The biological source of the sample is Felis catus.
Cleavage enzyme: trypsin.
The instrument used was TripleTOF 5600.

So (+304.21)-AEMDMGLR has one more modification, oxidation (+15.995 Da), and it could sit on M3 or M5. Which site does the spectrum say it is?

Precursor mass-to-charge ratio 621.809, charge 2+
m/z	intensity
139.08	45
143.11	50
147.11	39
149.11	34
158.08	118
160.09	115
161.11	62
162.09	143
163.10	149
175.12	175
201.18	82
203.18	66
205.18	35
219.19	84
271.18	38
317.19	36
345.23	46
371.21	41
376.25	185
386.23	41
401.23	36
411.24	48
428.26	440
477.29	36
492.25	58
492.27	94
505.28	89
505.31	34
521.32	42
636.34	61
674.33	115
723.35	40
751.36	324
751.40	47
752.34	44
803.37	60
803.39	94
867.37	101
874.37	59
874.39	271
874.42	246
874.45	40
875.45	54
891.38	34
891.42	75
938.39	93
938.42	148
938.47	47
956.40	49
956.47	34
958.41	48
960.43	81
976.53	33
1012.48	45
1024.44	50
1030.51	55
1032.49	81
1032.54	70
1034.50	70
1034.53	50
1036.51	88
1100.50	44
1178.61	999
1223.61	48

A fit to y4 at 492.27, b3 at 636.34 and b4 at 751.36 is obtained with M5 and not with M3. The modification sits at M5, so the peptide is (+304.21)-AEMDM(+15.99)GLR.

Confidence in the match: 99%
Fragment assignments: 175.12 y1, 271.18 y2-NH3, 345.23 y3, 376.25 b1, 428.26 y4-CH4SO, 477.29 a2, 492.27 y4, 636.34 b3, 674.33 y6-CH4SO, 751.36 b4, 803.37 y7-CH4SO, 867.37 y7, 891.42 b6-CH4SO